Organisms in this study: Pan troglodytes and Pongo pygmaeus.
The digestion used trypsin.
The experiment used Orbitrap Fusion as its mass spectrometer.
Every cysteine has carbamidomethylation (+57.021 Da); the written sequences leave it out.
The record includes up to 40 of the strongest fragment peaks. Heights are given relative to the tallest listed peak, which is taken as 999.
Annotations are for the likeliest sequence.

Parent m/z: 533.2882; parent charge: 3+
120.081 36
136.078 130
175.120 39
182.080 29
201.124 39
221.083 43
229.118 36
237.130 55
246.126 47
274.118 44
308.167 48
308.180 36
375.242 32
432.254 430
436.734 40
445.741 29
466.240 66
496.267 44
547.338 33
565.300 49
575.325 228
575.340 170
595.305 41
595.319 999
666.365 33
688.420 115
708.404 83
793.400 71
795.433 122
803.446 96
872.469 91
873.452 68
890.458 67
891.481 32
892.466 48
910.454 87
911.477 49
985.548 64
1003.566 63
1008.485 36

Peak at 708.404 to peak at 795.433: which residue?
Subtraction gives 87.029, which matches the residue mass of serine (S) (87.032).

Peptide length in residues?
The peptide is 15 residues long.

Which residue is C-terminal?
R = arginine.

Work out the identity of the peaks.
  175.120 y1 +R
  375.242 y3 +TV
  432.254 y4 +G
  595.319 y5 +Y
  708.404 y6 +L
  795.433 y7 +S
  910.454 y8 +D
  237.130 b2 +VH
  308.167 b3 +A
  575.325 b6 +PGL
  688.420 b7 +L
  803.446 b8 +D
  890.458 b9 +S
  445.741 b9++
  1003.566 b10 +L
  892.466 y8-H2O
  872.469 b9-H2O
  436.734 b9-H2O++
  985.548 b10-H2O
  547.338 a6
  201.124 int SL
  229.118 int LD
  136.078 imm Y

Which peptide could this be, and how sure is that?
VHAPGLLDSLYGTVR 99%

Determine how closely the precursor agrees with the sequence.
The m/z calculates to 533.2947, so the error is -12.3 ppm.

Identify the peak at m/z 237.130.
Assignment for m/z 237.130: b2, i.e. the first 2 residues (VH), charge 1+.

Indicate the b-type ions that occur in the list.
b2, b3, b6, b7, b8, b9 and b10.